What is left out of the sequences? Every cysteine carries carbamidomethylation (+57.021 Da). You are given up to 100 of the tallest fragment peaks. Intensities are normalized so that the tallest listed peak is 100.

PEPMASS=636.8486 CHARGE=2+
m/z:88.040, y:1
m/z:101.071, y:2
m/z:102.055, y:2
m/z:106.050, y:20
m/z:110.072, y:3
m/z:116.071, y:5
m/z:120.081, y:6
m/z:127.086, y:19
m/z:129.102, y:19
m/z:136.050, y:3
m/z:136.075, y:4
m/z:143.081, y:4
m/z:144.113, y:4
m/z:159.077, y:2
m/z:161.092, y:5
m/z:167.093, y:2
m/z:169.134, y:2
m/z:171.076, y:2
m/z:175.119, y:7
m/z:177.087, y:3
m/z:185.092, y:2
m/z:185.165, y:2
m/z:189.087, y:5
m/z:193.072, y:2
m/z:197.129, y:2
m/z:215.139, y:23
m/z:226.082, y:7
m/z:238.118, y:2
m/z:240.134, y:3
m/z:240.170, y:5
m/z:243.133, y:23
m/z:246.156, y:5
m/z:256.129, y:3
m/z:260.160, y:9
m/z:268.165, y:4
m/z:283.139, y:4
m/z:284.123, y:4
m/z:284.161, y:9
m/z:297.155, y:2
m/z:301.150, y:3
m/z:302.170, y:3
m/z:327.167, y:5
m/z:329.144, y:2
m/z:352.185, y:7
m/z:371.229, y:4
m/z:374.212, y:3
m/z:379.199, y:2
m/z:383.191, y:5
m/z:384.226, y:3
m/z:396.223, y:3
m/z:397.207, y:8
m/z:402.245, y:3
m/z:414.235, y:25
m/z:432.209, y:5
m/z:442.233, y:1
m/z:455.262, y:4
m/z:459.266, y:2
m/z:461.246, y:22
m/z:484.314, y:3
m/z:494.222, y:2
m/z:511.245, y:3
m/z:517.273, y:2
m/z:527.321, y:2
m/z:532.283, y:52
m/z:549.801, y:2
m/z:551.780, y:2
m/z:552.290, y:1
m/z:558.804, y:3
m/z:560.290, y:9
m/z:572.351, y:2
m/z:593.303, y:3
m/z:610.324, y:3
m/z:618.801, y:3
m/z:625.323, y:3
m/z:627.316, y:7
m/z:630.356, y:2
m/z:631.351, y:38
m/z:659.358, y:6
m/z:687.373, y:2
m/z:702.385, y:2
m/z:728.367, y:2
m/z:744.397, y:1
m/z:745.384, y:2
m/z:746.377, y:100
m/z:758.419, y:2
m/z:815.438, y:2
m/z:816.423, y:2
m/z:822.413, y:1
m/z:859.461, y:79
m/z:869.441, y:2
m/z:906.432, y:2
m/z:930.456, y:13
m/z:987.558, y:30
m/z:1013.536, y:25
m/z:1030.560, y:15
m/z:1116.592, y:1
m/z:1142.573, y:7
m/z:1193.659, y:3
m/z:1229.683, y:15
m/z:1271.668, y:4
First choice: IEK(+43.01)LDVASQAR
Est. probability: 90%
Close rivals: none close
Molecular formula: C53H93N17O19
Backbone bonds with an ion: 9 of 10
Source protein: ATP synthase subunit alpha (atpA, Q9HT18)
Assignments: 88.040 is D immonium | 101.071 is Q immonium | 102.055 is E immonium | 159.077 is int. AS | 175.119 is y1 | 215.139 is a2 | 243.133 is b2 | 246.156 is y2 | 283.139 is int. EK(+43.01)-18 | 301.150 is int. EK(+43.01) | 374.212 is y3 | 396.223 is b3-18 | 397.207 is b3-17 | 414.235 is b3 | 461.246 is y4 | 527.321 is b4 | 532.283 is y5 | 625.323 is b5-17 | 631.351 is y6 | 728.367 is y7-18 | 746.377 is y7 | 859.461 is y8 | 1013.536 is y9-17 | 1030.560 is y9 | 1142.573 is y10-17

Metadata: Organism(s): Pseudomonas aeruginosa BWHPSA046. Conditions of this sample: strain: PAO1; material: total cell lysate; extract: streptavidin enrichment of desthiobiotin-clicked proteins. Peptides were produced with trypsin as the protease. Analysis was carried out on Q Exactive Plus. Peaks come from MaxQuant's processed lists, in which most multiply charged fragments are given as 1+.